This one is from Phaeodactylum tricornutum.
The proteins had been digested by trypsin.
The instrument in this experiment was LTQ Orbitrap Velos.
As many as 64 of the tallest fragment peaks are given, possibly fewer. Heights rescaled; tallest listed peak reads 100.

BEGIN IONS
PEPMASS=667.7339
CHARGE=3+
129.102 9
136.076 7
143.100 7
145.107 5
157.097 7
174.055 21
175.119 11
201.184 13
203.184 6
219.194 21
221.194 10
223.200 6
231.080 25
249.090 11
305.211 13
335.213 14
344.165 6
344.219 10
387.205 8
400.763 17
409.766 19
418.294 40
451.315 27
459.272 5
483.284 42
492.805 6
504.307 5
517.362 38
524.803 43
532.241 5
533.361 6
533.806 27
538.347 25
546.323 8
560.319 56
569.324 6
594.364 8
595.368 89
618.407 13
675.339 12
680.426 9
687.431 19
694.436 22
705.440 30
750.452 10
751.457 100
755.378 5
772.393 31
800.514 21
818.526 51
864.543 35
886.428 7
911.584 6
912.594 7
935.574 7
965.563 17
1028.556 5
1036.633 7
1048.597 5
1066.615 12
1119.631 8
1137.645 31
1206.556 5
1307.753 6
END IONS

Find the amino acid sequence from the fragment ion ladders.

Precursor: m/z 667.7339; charge: 3+; neutral mass: 2000.180 Da.

In the y series, reading runs from the C-terminus and begins at water plus a proton (19.018):
y1 451.315: +432.297 = K(+304.21)
y2 538.347: +87.032 = S
y3 595.368: +57.021 = G
y4 694.436: +99.068 = V
y5 751.457: +57.021 = G
y6 864.543: +113.086 = L/I
y7 935.574: +71.031 = A
y8 1036.633: +101.059 = T
Delta mass, final y ion to intact peptide (MH+): 964.55 = a gap that this step does not resolve

The b ladder begins at 1.007 (a proton) and is read from the N-terminus:
b1 418.294: +417.287 = L/I with the terminal +304.21
b2 517.362: +99.068 = V
b3 618.407: +101.045 = T
b4 705.440: +87.033 = S
b5 818.526: +113.086 = L/I
b6 965.563: +147.037 = M(+15.99)
b7 1066.615: +101.052 = T
b8 1137.645: +71.030 = A
b10 1307.753: +170.108 = perhaps A + V, or G + L/I (order unknown)

The spectrum is assigned to [iTRAQ8plex]-LVTSIM[Oxidation]TAIGVGSK[iTRAQ8plex], calculated mass 2000.180 Da. Telling L from I takes more than these masses.

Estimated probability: 99%
Assigned peaks: 129.102 int. GV-CO, 157.097 int. GV, 231.080 int. M[Oxidation]T-H2O, 249.090 int. M[Oxidation]T, 305.211 whole tag, 418.294 b1, 451.315 y1, 517.362 b2, 538.347 y2, 595.368 y3, 618.407 b3, 687.431 b4-H2O, 694.436 y4, 705.440 b4, 751.457 y5, 800.514 b5-H2O, 818.526 b5, 864.543 y6, 935.574 y7, 965.563 b6, 1036.633 y8, 1048.597 b7-H2O, 1066.615 b7, 1119.631 b8-H2O, 1137.645 b8, 1307.753 b10